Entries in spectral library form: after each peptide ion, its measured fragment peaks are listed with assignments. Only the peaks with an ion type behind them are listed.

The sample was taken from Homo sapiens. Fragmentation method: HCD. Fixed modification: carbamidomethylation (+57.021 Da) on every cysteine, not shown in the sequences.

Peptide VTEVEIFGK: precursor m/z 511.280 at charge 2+
120.081:26 <imm. F>
129.103:16 <y1-H2O>
147.113:13 <y1>
183.114:13 <b2-H2O>
201.124:8 <b2>
203.103:20 <TE-CO internal>
204.135:57 <y2>
229.119:19 <EV internal>
231.098:20 <TE internal>
351.204:100 <y3>
464.289:54 <y4>
575.323:23 <y5-H2O>
692.401:75 <y6>
803.428:19 <y7-H2O>
821.442:45 <y7>
922.492:37 <y8>
Certainty: 90%

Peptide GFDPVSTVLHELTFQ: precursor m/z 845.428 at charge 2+
102.056:9 <imm. E>
110.072:13 <imm. H>
120.081:76 <imm. F>
130.050:35 <y1-NH3>
147.077:100 <y1>
169.134:42 <PV-CO internal>
177.103:41 <a2>
197.129:23 <PV internal>
205.098:32 <b2>
213.088:10 <DP internal>
221.129:10 <TF-CO internal>
249.124:9 <TF internal>
277.119:15 <y2-NH3>
284.161:12 <PVS internal>
294.146:57 <y2>
320.125:27 <b3>
395.194:9 <y3>
417.178:15 <b4>
774.378:17 <y6>
887.466:12 <y7>
1087.590:15 <y9>
1174.615:40 <y10>
1182.581:13 <b11>
1295.670:15 <b12>
1370.738:16 <y12>
1378.701:10 <b13-H2O>
1396.709:10 <b13>
Certainty: 99%